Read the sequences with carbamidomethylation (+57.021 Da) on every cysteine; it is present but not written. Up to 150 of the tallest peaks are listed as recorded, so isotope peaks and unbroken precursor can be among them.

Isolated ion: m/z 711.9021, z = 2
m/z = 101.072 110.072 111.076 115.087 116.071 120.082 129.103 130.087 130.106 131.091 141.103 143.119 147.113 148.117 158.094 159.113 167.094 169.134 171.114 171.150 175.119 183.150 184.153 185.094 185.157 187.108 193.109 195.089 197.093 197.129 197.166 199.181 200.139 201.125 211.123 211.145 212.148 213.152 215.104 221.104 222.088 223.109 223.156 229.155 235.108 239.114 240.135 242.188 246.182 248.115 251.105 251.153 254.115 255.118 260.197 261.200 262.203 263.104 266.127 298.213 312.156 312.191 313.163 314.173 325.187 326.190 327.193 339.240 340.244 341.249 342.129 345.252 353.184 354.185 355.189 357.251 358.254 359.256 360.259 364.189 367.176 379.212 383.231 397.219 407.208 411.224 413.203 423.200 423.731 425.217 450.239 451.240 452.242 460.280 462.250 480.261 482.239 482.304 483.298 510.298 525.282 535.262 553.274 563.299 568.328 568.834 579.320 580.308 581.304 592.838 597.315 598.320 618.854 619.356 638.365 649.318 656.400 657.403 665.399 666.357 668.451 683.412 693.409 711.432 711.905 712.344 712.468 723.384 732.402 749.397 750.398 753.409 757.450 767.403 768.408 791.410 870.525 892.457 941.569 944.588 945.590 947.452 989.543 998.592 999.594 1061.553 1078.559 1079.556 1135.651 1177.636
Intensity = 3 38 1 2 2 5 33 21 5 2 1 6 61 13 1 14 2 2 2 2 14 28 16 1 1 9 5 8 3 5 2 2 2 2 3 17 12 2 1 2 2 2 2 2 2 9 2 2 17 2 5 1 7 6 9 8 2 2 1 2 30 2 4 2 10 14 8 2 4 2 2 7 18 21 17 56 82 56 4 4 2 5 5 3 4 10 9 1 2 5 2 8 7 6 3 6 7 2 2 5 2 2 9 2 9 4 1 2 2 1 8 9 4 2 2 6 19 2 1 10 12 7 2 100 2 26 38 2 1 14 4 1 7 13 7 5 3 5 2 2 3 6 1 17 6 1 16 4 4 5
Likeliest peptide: SVTHGALTPVDVVK [confident, 99%]
PTMs: none
Formula: C63H107N17O20
Calculated monoisotopic mass: 1421.7878 Da
Error: +1.3 ppm
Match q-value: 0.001
Source protein: Mitochondrial phosphate carrier protein (NCU05390, Q1K8S4)
Position in protein: 41-54
Observed mass: 1421.790 Da
Order not shown by the fragments: S1-V2, P9-V10
Ion assignments: 147.11 y1, 246.18 y2, 345.25 y3, 460.28 y4, 656.40 y6, 757.45 y7, 870.53 y8, 941.57 y9, 998.59 y10, 1135.65 y11, 568.33 y11(2+), 618.85 y12(2+), 187.11 b2, 425.22 b4, 482.24 b5, 553.27 b6, 666.36 b7, 767.40 b8, 1078.56 b11, 1177.64 b12, 129.10 y1-H2O, 130.09 y1-NH3, 229.16 y2-NH3, 407.21 b4-H2O, 535.26 b6-H2O, 749.40 b8-H2O, 423.73 b9-H2O(2+), 580.31 b12-H2O(2+), 159.11 a2, 397.22 a4, 525.28 a6, 638.37 a7, 711.91 p(2+), 266.13 int. HGA, 312.16 int. PVD, 312.19 int. LTP, 314.17 int. VDV, 367.18 int. THGA, 379.21 int. HGAL, 383.23 int. ALTP, 411.22 int. PVDV, 413.20 int. TPVD, 510.30 int. PVDVV, 110.07 H immonium, 111.08 H immonium 13C, 130.11 y1-H2O 13C, 131.09 y1-NH3 13C, 148.12 y1 13C, 568.83 y11(2+) 13C, 619.36 y12(2+) 13C, 657.40 y6 13C, 750.40 b8-H2O 13C, 768.41 b8 13C, 999.59 y10 13C, 1079.56 b11 13C

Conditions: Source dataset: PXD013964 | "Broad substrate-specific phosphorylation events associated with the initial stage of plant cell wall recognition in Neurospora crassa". The sample under study is from Neurospora crassa. Sample conditions: strain: FGSC 2489; genotype: wild type; medium: Vogel's salts, pre-grown on 2% sucrose; treatment: cellobiose; dose: 0.5%; time: 2 minute. The peptides come from proteins digested with trypsin. Acquired on Q Exactive.